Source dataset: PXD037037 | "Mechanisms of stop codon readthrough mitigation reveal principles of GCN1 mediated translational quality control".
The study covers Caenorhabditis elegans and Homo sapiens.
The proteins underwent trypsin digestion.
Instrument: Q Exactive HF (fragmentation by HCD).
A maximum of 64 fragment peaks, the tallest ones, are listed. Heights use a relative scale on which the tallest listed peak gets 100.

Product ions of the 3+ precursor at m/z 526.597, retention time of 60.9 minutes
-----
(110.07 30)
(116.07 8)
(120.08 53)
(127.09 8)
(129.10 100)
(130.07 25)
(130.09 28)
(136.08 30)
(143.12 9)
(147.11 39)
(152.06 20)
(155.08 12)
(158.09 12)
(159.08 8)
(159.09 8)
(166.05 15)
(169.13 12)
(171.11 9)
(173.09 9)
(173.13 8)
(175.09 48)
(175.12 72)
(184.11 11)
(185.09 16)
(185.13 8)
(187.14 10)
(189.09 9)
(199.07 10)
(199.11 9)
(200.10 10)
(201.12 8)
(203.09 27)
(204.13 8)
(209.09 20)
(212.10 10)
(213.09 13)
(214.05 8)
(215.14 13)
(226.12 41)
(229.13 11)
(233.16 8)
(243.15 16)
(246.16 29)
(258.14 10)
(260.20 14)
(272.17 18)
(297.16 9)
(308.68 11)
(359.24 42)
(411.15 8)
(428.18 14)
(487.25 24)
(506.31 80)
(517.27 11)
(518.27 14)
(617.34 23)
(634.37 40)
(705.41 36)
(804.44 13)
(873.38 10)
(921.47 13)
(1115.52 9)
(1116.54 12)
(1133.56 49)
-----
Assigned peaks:
m/z 175.12: y(1) +R
m/z 246.16: y(2) +A
m/z 359.24: y(3) +L
m/z 506.31: y(4) +F
m/z 634.37: y(5) +Q
m/z 705.41: y(6) +A
m/z 921.47: y(8) +SE
m/z 1133.56: y(10) +PD
m/z 203.09: b(2) +MA
m/z 873.38: b(8)
m/z 158.09: y(1)-17
m/z 229.13: y(2)-17
m/z 617.34: y(5)-17
m/z 1116.54: y(10)-17
m/z 175.09: a(2)
m/z 185.09: int. PD-28
m/z 185.13: int. LA
m/z 200.10: int. AQ
m/z 213.09: int. PD
m/z 243.15: int. NK
m/z 120.08: immonium F
Top hit: MANKPDSEAQFLAR
Estimated confidence: 0.99
PTMs: none
Calculated monoisotopic mass: 1576.7668 Da
Organism: Caenorhabditis elegans
Observed mass: 1576.769 Da
Order not fixed by the main ion series: M1-A2, N3-K4, P5-D6, S7-E8